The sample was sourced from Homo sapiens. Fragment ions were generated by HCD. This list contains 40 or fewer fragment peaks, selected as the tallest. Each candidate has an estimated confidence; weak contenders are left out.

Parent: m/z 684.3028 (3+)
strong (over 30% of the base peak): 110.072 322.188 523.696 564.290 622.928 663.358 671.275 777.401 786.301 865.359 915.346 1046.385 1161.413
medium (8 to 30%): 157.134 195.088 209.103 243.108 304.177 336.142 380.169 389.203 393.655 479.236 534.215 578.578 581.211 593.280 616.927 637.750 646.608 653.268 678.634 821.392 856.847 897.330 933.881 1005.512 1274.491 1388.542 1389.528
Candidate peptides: {"LAHGGQVNLDMEDHRDED": 0.99}
PTMs: none | Formula: C82H127N27O33S | Calculated monoisotopic mass: 2049.8810 Da | Explained intensity: 90% | Protein match: NSFL1 cofactor p47 (NSFL1C, Q9UNZ2) | Protein positions: 225-242 | Organism: Homo sapiens | Order not fixed by the main ion series: G4-Q6, R15-D18
Peaks accounted for:
110.072: imm H
157.134: a2
195.088: int. HG
209.103: int. AH
243.108: int. GGQ
304.177: b3-18
322.188: b3
336.142: y5^2+
380.169: int. HGGQ
389.203: b8^2+
393.655: y6^2+
523.696: y8^2+
534.215: y4
564.290: b6
581.211: y9^2+
622.928: y16^3+
637.750: y10^2+
646.608: y17^3+
653.268: y5-18
663.358: b7
671.275: y5
777.401: b8
786.301: y6
856.847: y15-17^2+
865.359: y15^2+
897.330: y7-18
915.346: y7
933.881: y16^2+
1005.512: b10
1046.385: y8
1161.413: y9
1274.491: y10
1388.542: y11